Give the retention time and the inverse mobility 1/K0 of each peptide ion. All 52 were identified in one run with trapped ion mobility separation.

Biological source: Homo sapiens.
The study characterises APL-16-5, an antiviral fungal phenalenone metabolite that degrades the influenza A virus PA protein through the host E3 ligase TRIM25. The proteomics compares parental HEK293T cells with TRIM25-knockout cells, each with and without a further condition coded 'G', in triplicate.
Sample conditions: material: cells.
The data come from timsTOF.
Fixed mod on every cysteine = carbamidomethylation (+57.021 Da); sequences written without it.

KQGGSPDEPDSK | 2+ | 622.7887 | 5.8 min | 0.875
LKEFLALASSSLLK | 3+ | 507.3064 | 67.9 min | 0.860
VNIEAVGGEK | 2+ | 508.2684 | 20.8 min | 0.840
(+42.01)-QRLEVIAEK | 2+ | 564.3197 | 50.5 min | 0.892
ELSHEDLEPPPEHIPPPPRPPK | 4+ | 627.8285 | 34.6 min | 0.855
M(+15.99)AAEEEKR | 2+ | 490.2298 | 0.5 min | 0.825
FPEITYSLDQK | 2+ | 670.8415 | 53.4 min | 0.979
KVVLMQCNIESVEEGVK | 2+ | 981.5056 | 44.8 min | 1.157
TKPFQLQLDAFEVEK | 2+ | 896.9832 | 62.6 min | 1.141
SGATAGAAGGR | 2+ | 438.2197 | 5.1 min | 0.774
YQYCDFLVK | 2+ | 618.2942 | 50.2 min | 0.949
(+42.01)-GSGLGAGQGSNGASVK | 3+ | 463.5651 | 20.8 min | 0.785
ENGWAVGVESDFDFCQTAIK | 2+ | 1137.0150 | 70.1 min | 1.242
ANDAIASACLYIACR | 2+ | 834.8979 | 52.2 min | 1.076
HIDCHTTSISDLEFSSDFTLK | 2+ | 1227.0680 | 59.9 min | 1.327
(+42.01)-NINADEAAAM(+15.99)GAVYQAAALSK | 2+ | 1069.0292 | 39.7 min | 1.286
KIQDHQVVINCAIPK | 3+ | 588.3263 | 26.7 min | 0.869
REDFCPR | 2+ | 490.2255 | 8.7 min | 0.835
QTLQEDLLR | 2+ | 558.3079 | 39.0 min | 0.918
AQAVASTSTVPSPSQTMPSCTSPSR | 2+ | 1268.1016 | 32.6 min | 1.297
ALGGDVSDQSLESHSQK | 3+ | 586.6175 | 17.9 min | 0.877
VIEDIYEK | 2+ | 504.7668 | 25.6 min | 0.875
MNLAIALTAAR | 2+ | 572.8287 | 59.2 min | 0.897
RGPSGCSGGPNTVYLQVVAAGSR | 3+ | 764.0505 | 45.6 min | 0.911
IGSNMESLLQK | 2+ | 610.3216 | 42.6 min | 0.930
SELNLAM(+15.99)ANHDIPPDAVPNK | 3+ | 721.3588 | 60.6 min | 0.938
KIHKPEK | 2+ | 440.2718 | 0.2 min | 0.771
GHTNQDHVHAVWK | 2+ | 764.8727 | 7.9 min | 1.024
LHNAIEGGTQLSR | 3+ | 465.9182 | 15.8 min | 0.757
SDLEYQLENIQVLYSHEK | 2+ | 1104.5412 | 66.8 min | 1.265
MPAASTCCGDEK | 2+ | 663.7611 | 8.4 min | 0.962
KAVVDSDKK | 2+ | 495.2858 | 1.3 min | 0.820
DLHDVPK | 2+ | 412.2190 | 9.8 min | 0.761
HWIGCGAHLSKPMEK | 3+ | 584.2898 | 17.2 min | 0.892
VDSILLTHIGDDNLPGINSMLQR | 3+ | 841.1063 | 78.1 min | 0.972
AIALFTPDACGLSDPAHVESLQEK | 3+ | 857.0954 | 64.7 min | 1.010
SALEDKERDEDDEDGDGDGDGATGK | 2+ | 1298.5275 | 7.7 min | 1.212
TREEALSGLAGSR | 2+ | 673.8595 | 19.3 min | 0.975
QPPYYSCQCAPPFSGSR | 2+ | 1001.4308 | 38.7 min | 1.144
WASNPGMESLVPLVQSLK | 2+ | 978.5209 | 82.2 min | 1.171
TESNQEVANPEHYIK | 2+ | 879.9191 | 26.8 min | 1.113
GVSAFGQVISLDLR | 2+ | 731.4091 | 74.3 min | 1.016
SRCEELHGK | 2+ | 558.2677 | 4.3 min | 0.857
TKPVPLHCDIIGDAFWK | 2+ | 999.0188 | 55.4 min | 1.188
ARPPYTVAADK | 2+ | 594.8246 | 12.2 min | 0.909
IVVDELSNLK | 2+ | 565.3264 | 46.8 min | 0.905
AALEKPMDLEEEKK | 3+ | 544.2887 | 19.4 min | 0.838
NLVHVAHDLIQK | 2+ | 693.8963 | 31.6 min | 1.025
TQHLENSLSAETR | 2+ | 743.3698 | 14.1 min | 1.016
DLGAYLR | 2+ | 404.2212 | 24.3 min | 0.777
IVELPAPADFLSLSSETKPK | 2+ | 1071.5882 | 77.1 min | 1.237
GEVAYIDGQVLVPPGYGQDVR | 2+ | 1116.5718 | 63.7 min | 1.238